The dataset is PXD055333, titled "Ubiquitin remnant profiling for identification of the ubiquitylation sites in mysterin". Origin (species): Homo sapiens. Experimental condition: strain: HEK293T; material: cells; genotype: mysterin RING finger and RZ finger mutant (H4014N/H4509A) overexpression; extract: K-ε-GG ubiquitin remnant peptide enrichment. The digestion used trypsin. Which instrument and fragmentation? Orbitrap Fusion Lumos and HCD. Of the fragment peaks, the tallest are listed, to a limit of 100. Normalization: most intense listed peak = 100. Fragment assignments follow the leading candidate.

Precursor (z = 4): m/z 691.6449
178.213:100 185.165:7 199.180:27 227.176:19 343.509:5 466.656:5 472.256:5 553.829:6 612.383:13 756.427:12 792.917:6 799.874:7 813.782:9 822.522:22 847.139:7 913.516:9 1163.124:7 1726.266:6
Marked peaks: 612.383: y5 | 822.522: y7 +PI | 553.829: y9^2 +HF | 756.427: y11^2 +YK(+114.04) | 1163.124: y17^2 | 227.176: b2 +LI | 199.180: a2
Rank 1: LIVIEEK(+114.04)DVVYK(+114.04)HFPIPLINR
Probability: 35%